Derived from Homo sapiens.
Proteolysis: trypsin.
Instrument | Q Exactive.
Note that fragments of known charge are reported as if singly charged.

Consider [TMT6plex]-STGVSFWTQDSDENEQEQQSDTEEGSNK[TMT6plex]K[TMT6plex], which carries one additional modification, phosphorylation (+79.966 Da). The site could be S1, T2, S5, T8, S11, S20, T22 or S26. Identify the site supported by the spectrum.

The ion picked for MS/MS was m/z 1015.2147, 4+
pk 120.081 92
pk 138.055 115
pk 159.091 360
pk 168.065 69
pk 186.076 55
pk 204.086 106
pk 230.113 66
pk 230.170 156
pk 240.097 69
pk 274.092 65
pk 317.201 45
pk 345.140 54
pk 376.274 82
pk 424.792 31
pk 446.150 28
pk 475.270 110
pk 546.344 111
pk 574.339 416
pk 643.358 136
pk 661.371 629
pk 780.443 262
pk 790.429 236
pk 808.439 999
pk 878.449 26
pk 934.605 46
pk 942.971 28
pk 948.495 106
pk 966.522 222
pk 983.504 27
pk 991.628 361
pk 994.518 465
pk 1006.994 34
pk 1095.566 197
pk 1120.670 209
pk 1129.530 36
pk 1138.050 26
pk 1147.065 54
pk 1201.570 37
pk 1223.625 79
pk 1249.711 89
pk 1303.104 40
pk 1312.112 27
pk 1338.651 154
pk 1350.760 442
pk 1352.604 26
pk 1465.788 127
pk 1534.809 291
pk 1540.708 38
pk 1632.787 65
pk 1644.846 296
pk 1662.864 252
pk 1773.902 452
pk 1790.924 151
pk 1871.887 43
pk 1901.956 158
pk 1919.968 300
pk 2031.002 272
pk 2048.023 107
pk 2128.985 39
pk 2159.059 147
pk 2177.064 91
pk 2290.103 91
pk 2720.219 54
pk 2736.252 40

With the modification at S20, the peptide reads [TMT6plex]-STGVSFWTQDSDENEQEQQS[Phospho]DTEEGSNK[TMT6plex]K[TMT6plex]. Agreement with y8 at 1350.760 and y9 at 1465.788 is found for S20 but not for T22. S20 fits y5 at 991.628, y6 at 1120.670 and y8 at 1350.760; the alternative, S26, fails to. When tested against b12 at 1540.708 and y10 at 1632.787, the placement at S20 holds and the placement at S11 does not.

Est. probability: 98%
Ions assigned: {"b6": 808.44, "b5": 661.37, "b7": 994.52, "y8": 1350.76, "b4": 574.34, "y5": 991.63, "W immonium": 159.09, "y13-H3PO4": 1919.97, "y10-H3PO4": 1534.81, "a6": 780.44, "y11-H3PO4": 1662.86, "b6-H2O": 790.43, "a7": 966.52, "y6": 1120.67, "b8": 1095.57, "tag ion": 230.17, "b10": 1338.65, "y12-H3PO4": 1790.92, "b5-H2O": 643.36, "y9": 1465.79, "a4": 546.34, "b3": 475.27, "y14-H3PO4": 2048.02, "F immonium": 120.08, "y15-H3PO4": 2177.06, "y7": 1249.71, "y1": 376.27, "b9": 1223.63, "int. TQ": 230.11, "y10": 1632.79, "int. TQD": 345.14, "y4": 934.61, "b1": 317.20, "y12-NH3": 1871.89, "y14-NH3": 2128.99, "b12": 1540.71, "int. QDSD": 446.15}